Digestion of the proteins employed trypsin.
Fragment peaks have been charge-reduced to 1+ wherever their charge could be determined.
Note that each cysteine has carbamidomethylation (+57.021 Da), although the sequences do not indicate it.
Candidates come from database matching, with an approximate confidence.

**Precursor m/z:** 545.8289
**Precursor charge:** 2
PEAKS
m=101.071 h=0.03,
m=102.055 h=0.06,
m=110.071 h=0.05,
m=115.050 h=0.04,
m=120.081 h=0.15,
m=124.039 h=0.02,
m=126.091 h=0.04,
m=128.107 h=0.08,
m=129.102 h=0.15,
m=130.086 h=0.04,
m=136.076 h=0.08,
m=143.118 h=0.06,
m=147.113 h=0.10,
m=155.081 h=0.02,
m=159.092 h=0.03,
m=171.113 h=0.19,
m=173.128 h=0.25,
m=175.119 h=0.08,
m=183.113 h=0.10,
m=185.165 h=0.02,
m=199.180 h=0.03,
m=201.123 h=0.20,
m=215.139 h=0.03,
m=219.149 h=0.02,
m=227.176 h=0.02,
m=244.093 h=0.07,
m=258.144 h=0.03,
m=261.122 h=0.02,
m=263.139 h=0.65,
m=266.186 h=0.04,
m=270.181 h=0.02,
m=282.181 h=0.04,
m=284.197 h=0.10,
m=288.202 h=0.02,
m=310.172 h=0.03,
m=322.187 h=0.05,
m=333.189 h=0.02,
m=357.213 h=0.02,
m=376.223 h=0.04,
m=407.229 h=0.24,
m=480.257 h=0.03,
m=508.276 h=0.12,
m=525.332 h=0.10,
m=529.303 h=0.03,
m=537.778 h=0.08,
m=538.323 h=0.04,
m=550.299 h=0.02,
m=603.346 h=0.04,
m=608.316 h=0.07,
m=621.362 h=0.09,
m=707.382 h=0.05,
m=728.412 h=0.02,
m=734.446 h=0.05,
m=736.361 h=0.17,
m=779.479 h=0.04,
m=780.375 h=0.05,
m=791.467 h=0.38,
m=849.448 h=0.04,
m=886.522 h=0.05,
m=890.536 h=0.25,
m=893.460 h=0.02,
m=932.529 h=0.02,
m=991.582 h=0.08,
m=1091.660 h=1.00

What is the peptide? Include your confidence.
1. VTVGIITPYK 0.99

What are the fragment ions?
| m/z | ion |
|---|---|
| 791.467 | y7 |
| 173.128 | a2 |
| 890.536 | y8 |
| 407.229 | y3 |
| 201.123 | b2 |
| 129.102 | y1-18 |
| 508.276 | y4 |
| 284.197 | internal GII |
| 147.113 | y1 |
| 183.113 | b2-18 |
| 621.362 | y5 |
| 136.076 | immonium Y |
| 991.582 | y9 |
| 734.446 | y6 |
| 282.181 | b3-18 |
| 130.086 | y1-17 |
| 603.346 | y5-18 |
| 258.144 | internal TVG |
| 310.172 | y2 |
| 357.213 | b4 |
| 270.181 | internal VGI |

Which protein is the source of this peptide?
Probable helicase DDB_G0274399 (LOC104214519, A0A1U7V2P0, Nicotiana sylvestris), residues 1159 to 1168 (not unique: other genes encoding it, 2).